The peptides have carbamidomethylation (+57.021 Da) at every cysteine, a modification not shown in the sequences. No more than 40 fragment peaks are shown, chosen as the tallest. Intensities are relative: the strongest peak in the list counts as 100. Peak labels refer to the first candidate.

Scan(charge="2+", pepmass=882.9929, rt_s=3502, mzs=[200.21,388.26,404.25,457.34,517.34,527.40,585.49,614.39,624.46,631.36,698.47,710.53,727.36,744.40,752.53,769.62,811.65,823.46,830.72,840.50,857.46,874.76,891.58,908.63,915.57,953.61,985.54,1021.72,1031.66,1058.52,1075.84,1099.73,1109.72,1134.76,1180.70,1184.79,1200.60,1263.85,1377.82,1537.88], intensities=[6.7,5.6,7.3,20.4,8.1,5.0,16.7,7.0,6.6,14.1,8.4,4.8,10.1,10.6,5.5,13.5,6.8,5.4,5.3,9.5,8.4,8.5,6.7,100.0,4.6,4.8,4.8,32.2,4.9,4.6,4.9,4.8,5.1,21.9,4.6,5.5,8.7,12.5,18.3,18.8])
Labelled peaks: 200.21 -> a2, 388.26 -> b3, 457.34 -> y4, 585.49 -> y5, 614.39 -> b5-NH3, 631.36 -> b5, 698.47 -> y6, 727.36 -> b6-NH3, 744.40 -> b6, 769.62 -> y13++, 811.65 -> y7, 840.50 -> b7-NH3, 857.46 -> b7, 891.58 -> y8-NH3, 908.63 -> y8, 1021.72 -> y9, 1134.76 -> y10, 1180.70 -> b10, 1263.85 -> y11, 1377.82 -> y12, 1537.88 -> y13
Shortlist: {"NICNELLPLIKPQGR": 0.99}
Modified residues: only the fixed ones
Mass error: -0.2 ppm
Matched intensity: 76%
Backbone bonds with an ion: 10 of 14
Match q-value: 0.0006
Protein's organism: Pogona vitticeps
Order not fixed by the main ion series: N1-I2, P12-R15

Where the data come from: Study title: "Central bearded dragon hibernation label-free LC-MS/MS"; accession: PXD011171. Organism(s): Pogona vitticeps. The protease used was trypsin. Spectra were acquired on Orbitrap Fusion Lumos. Expect fragment mass errors of up to 0.5 m/z.